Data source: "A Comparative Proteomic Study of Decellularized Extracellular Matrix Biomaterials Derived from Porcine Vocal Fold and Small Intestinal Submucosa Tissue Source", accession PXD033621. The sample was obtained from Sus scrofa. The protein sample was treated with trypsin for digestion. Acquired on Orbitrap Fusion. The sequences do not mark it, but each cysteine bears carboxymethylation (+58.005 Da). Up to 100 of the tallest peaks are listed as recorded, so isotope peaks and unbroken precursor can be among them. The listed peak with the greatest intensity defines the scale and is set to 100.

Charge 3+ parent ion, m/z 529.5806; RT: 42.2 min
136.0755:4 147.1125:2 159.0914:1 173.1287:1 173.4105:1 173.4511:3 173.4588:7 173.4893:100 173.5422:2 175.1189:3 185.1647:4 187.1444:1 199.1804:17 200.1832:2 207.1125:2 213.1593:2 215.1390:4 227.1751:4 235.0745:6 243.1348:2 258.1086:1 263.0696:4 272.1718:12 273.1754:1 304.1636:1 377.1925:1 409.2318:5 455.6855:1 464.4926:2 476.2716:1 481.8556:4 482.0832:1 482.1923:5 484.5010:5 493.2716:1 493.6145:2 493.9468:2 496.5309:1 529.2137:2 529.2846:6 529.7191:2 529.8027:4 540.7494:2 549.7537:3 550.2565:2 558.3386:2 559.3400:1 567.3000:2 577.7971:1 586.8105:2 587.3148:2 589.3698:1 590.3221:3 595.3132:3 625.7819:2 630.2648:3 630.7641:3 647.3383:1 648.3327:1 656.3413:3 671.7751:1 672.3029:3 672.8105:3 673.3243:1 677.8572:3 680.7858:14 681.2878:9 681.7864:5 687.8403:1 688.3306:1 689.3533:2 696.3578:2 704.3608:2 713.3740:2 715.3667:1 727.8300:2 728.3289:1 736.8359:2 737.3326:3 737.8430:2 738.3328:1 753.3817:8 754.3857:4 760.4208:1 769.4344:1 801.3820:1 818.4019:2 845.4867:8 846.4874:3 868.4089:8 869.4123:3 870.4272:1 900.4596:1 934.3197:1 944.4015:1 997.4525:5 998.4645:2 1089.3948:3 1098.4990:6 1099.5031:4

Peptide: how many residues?
The peptide is 13 residues long.

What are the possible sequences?
IITCTEDGTWHPR (confident, 99%)

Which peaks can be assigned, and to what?
immonium W (159.0914); y_1 (175.1189); a_2 (199.1804); a_2 M+1 (200.1832); b_2 (227.1751); y_2 (272.1718); y_2 M+1 (273.1754); y_6 2+ (377.1925); y_3 (409.2318); y_9-H2O 2+ (540.7494); y_9 2+ (549.7537); y_9 2+ M+1 (550.2565); y_4 (595.3132); y_10 2+ (630.2648); y_10 2+ M+1 (630.7641); y_11-H2O 2+ (671.7751); y_11 2+ (680.7858); y_11 2+ M+1 (681.2878); y_11 2+ M+2 (681.7864); y_5 (696.3578); y_12 2+ (737.3326); y_6 (753.3817); y_6 M+1 (754.3857); y_7 (868.4089); y_7 M+1 (869.4123); y_8 (997.4525); y_8 M+1 (998.4645); y_9 (1098.4990); y_9 M+1 (1099.5031)
Likely also present: LEHLYLNNNSIEK/3 at m/z 529.61, with y_1 (147.1125); b_2 (243.1348); y_4 (476.2716); b_5 (656.3413); y_6 (704.3608); y_7 (818.4019)